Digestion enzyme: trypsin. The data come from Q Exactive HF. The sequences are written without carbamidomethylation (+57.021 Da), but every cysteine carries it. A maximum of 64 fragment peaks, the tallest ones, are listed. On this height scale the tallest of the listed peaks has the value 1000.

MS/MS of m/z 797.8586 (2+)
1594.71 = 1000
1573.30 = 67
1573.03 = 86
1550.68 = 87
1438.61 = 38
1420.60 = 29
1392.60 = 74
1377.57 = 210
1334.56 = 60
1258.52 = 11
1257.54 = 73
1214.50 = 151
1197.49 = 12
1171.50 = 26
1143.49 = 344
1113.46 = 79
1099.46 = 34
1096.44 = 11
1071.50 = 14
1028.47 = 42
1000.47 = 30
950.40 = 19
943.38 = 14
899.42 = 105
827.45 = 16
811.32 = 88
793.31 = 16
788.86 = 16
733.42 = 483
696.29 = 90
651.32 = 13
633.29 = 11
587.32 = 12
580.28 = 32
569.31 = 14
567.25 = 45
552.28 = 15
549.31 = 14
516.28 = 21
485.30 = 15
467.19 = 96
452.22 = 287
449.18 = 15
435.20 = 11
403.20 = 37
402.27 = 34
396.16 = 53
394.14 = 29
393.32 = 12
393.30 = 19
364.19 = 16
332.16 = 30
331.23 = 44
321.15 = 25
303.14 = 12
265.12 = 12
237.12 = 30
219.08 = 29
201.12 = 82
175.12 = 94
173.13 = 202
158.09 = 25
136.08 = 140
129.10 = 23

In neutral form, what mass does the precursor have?
From (m/z − 1.00728) × 2 we get 1593.703 Da.

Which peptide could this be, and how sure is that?
  TVYTYRDEDNYR: 99%

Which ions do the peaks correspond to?
mz,ion
136.08,Imm-Y
158.09,y1-NH3
173.13,a2
175.12,y1
201.12,b2
237.12,internal YT-CO
265.12,internal YT
321.15,y2-NH3
364.19,b3
435.20,y3-NH3
452.22,y3
567.25,y4
696.29,y5
788.86,p-H2O^2
793.31,y6-H2O
811.32,y6
899.42,b7
950.40,y7-NH3
1000.47,a8
1028.47,b8
1113.46,y8-NH3
1143.49,b9
1214.50,y9-NH3
1257.54,b10
1377.57,y10-NH3
1392.60,a11
1420.60,b11
1594.71,p

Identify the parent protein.
DIF_5 (B8Y6H3), residues 53 to 64.

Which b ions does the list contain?
b2, b3, b7, b8, b9, b10 and b11.

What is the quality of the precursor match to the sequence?
That is an error of -2.1 ppm, since the calculated m/z is 797.8603.

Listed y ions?
y1, y3, y4, y5 and y6.